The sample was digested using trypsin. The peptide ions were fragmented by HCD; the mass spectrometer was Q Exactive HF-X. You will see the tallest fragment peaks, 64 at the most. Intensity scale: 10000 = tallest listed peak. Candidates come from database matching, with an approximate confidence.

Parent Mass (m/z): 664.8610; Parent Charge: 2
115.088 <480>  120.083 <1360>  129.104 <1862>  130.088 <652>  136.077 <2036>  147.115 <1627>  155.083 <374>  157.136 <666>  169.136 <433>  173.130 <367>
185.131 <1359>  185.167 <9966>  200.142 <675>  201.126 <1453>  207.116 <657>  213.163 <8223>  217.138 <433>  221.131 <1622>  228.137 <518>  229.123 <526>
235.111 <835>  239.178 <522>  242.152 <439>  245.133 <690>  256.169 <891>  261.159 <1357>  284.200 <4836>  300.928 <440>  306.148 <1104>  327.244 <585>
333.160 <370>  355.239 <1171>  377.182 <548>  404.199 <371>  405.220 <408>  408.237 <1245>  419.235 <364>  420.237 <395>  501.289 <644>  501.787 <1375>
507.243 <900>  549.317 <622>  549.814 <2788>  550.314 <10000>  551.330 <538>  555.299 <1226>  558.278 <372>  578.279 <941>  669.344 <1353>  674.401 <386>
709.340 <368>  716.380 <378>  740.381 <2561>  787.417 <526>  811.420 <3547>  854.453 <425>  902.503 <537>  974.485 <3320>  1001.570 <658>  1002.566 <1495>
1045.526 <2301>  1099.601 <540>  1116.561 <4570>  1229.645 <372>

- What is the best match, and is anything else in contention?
  1. VLAAYAANFFNK - near certain

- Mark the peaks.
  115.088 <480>[?]  120.083 <1360>[Imm-F]  129.104 <1862>[y_1-H2O]  130.088 <652>[y_1-NH3]  136.077 <2036>[Imm-Y]  147.115 <1627>[y_1]  155.083 <374>[?]  157.136 <666>[LA-CO internal]  169.136 <433>[?]  173.130 <367>[?]
185.131 <1359>[LA internal]  185.167 <9966>[a_2]  200.142 <675>[?]  201.126 <1453>[?]  207.116 <657>[AY-CO internal]  213.163 <8223>[b_2]  217.138 <433>[?]  221.131 <1622>[?]  228.137 <518>[?]  229.123 <526>[?]
235.111 <835>[AY internal]  239.178 <522>[?]  242.152 <439>[?]  245.133 <690>[?]  256.169 <891>[LAA internal]  261.159 <1357>[y_2]  284.200 <4836>[b_3]  300.928 <440>[?]  306.148 <1104>[AAY internal]  327.244 <585>[a_4]
333.160 <370>[ANF internal]  355.239 <1171>[b_4]  377.182 <548>[?]  404.199 <371>[AANF internal]  405.220 <408>[?]  408.237 <1245>[?]  419.235 <364>[LAAY internal]  420.237 <395>[?]  501.289 <644>[?]  501.787 <1375>[?]
507.243 <900>[?]  549.317 <622>[?]  549.814 <2788>[?]  550.314 <10000>[?]  551.330 <538>[?]  555.299 <1226>[y_4]  558.278 <372>[?]  578.279 <941>[?]  669.344 <1353>[y_5]  674.401 <386>[?]
709.340 <368>[?]  716.380 <378>[?]  740.381 <2561>[y_6]  787.417 <526>[?]  811.420 <3547>[y_7]  854.453 <425>[?]  902.503 <537>[?]  974.485 <3320>[y_8]  1001.570 <658>[?]  1002.566 <1495>[?]
1045.526 <2301>[y_9]  1099.601 <540>[?]  1116.561 <4570>[y_10]  1229.645 <372>[y_11]

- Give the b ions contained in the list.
  b2, b3 and b4.

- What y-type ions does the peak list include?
  y1, y2, y4, y5, y6, y7, y8, y9, y10 and y11.

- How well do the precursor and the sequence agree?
  Expected m/z 664.8535; deviation +11.3 ppm.

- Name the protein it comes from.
  Aquaporin (KII88_00115, A0AB35FVI0, Leuconostoc gelidum), residues 222 to 233; the same sequence is also encoded elsewhere (other genes: 1).